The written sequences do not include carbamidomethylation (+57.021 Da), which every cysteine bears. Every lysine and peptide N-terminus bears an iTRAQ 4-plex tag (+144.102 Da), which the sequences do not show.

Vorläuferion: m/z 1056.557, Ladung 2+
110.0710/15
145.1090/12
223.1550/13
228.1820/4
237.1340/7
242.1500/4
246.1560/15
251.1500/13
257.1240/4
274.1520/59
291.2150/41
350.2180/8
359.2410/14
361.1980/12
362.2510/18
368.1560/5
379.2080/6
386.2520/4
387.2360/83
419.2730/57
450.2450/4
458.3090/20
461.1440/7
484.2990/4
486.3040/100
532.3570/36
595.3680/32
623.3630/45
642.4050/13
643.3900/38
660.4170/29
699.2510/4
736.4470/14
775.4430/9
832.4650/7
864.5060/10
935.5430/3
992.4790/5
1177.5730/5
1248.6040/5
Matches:
#1 EIVHIQAGQCGN[+0.9840]QIGAK (low)
#2 EIVHLQAGQCGN[+0.9840]QIGAK (low)
Annotated peaks for the first candidate:
110.0710/15 imm. H
145.1090/12 tag ion
223.1550/13 internal HI-CO
228.1820/4 ?
237.1340/7 internal VH
242.1500/4 internal IQ
246.1560/15 a1
251.1500/13 internal HI
257.1240/4 internal QAG
274.1520/59 b1
291.2150/41 y1
350.2180/8 internal IVH
359.2410/14 a2
361.1980/12 ?
362.2510/18 y2
368.1560/5 ?
379.2080/6 internal HIQ
386.2520/4 ?
387.2360/83 b2
419.2730/57 y3
450.2450/4 internal HIQA
458.3090/20 a3
461.1440/7 internal QCGN[+0.9840]
484.2990/4 ?
486.3040/100 b3
532.3570/36 y4
595.3680/32 a4
623.3630/45 b4
642.4050/13 ?
643.3900/38 y5-NH3
660.4170/29 y5
699.2510/4 ?
736.4470/14 b5
775.4430/9 y6
832.4650/7 y7
864.5060/10 b6
935.5430/3 b7
992.4790/5 ?
1177.5730/5 y10
1248.6040/5 y11

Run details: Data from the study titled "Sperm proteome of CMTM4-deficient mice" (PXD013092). The sample was prepared from Mus musculus. Conditions of this sample: material: sperm; itraq mix: Cmtm4 knockout and wild type. The peptides come from proteins digested with trypsin. For these measurements the instrument was Q Exactive.